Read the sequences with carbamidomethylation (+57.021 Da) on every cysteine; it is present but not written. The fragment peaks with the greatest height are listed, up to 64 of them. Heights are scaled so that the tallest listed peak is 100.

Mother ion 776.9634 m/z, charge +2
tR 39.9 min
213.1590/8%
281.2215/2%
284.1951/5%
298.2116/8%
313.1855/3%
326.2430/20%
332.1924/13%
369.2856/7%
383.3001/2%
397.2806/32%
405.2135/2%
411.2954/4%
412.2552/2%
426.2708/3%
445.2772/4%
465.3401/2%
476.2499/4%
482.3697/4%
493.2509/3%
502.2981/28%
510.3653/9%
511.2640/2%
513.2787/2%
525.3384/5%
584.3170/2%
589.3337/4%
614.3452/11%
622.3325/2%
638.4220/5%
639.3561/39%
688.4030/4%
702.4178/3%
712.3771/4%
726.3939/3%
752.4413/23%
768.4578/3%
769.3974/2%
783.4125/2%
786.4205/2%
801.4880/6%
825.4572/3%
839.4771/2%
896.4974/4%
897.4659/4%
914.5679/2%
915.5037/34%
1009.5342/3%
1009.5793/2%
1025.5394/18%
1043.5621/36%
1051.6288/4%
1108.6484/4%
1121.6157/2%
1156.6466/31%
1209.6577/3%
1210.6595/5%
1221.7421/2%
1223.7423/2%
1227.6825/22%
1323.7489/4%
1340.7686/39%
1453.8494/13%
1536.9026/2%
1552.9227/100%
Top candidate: VLIALQYIHGIGQK
Match confidence: 0.99
Matched intensity: 84%; Bonds covered: 11 of 13; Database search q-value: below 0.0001; Species: Caulobacter vibrioides; Precursor neutral mass: 1551.912 Da; Stretches of unproven order: G12-K14
Assigned peaks:
213.1590/8% b2
281.2215/2% none
284.1951/5% none
298.2116/8% internal LIA
313.1855/3% internal ALQ
326.2430/20% b3
332.1924/13% y3
369.2856/7% a4
383.3001/2% none
397.2806/32% b4
405.2135/2% internal LQY
411.2954/4% internal LIAL
412.2552/2% none
426.2708/3% internal IALQ
445.2772/4% y4
465.3401/2% none
476.2499/4% internal ALQY
482.3697/4% a5
493.2509/3% none
502.2981/28% y5
510.3653/9% b5
511.2640/2% none
513.2787/2% none
525.3384/5% none
584.3170/2% none
589.3337/4% none
614.3452/11% y11++
622.3325/2% y6-NH3
638.4220/5% b6
639.3561/39% y6
688.4030/4% none
702.4178/3% none
712.3771/4% none
726.3939/3% none
752.4413/23% y7
768.4578/3% none
769.3974/2% none
783.4125/2% none
786.4205/2% none
801.4880/6% b7
825.4572/3% none
839.4771/2% none
896.4974/4% none
897.4659/4% none
914.5679/2% b8
915.5037/34% y8
1009.5342/3% none
1009.5793/2% none
1025.5394/18% none
1043.5621/36% y9
1051.6288/4% b9
1108.6484/4% b10
1121.6157/2% none
1156.6466/31% y10
1209.6577/3% none
1210.6595/5% y11-NH3
1221.7421/2% b11
1223.7423/2% none
1227.6825/22% y11
1323.7489/4% y12-NH3
1340.7686/39% y12
1453.8494/13% y13
1536.9026/2% none
1552.9227/100% parent

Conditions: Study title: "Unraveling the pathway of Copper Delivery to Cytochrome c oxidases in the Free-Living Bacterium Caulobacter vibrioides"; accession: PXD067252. The sample originates from Caulobacter vibrioides NA1000. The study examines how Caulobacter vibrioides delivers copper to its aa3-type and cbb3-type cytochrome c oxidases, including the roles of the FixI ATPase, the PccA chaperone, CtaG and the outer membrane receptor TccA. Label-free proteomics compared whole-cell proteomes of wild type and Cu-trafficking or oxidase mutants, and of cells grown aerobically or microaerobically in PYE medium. Sample details: strain: NA1000; material: whole cells. Protein digestion was performed with trypsin. The spectra were recorded on timsTOF Pro.